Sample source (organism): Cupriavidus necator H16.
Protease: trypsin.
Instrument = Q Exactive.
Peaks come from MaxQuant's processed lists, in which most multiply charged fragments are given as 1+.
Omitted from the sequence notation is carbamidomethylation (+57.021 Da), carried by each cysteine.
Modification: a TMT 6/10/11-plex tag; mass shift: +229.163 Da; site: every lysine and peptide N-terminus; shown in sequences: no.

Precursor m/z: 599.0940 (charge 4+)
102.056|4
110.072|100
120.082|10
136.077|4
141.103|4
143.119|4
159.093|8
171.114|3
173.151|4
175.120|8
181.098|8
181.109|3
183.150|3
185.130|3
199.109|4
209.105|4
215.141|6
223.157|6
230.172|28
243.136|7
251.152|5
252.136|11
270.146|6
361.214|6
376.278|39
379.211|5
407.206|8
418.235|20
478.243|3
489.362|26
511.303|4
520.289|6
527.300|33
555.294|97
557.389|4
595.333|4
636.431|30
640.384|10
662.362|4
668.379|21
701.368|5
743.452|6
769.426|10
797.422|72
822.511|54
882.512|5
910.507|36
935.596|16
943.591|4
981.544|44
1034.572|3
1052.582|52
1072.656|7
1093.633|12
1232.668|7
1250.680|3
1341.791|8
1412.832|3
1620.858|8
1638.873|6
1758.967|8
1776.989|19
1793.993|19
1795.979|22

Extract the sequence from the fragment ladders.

The precursor at m/z 599.0940, charge 4+, has a neutral mass of 2392.347 Da.

The y series is read from the C-terminus and starts from water plus a proton (19.018):
y1 376.278: +357.260 = K(+229.16)
y2 489.362: +113.084 = L/I
y3 636.431: +147.069 = F
y4 822.511: +186.080 = W
y5 935.596: +113.085 = L/I
y6 1072.656: +137.060 = H
y? 1341.791: +269.135 = a gap (residues unknown)
y? 1412.832: +71.041 = A
MH+ - last y ion: 980.52 = a gap (residues unknown)

The b series is read from the N-terminus and starts from a proton (1.007):
b1 361.214: +360.207 = M with the terminal +229.16
b2 418.235: +57.021 = G
b3 555.294: +137.059 = H
b4 668.379: +113.085 = L/I
b5 797.422: +129.043 = E
b6 910.507: +113.085 = L/I
b7 981.544: +71.037 = A
b8 1052.582: +71.038 = A
b10 1250.680: +198.098 = a gap consistent with P + T

b 1250.680 plus y 1072.656 differs from the neutral mass plus two protons by 71.03 = A

Together the steps give MGHLELAA<gap 198.098>AHLWFLK, with each open stretch written as its mass. I and L are not distinguished.

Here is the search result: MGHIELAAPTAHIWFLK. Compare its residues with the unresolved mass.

198.098: PT, 198.100 by calculation
Peptide mass: 2392.350 Da (calculated).

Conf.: near certain, 99%
Peak annotations: 110.072 = imm(H), 555.294 = b3, 797.422 = b5, 822.511 = y4, 1052.582 = b8, 981.544 = b7, 376.278 = y1, 910.507 = b6, 527.300 = a3, 636.431 = y3, 230.172 = cleaved tag, 489.362 = y2, 668.379 = b4, 418.235 = b2, 935.596 = y5, 252.136 = int(APT-18), 120.082 = imm(F), 769.426 = a5, 640.384 = a4, 181.098 = int(PT-18), 1341.791 = y9, 159.093 = imm(W), 407.206 = int(PTAH), 243.136 = int(IE), 1232.668 = b10-18, 1072.656 = y6, 520.289 = int(PTAHI), 270.146 = int(APT), 361.214 = b1, 223.157 = int(HI-28), 215.141 = int(IE-28), 882.512 = a6, 251.152 = int(HI), 102.056 = imm(E), 199.109 = int(PT), 209.105 = int(AH), 1034.572 = b8-18, 1412.832 = y10, 181.109 = int(AH-28), 171.114 = int(PT-28), 185.130 = int(LA), 1250.680 = b10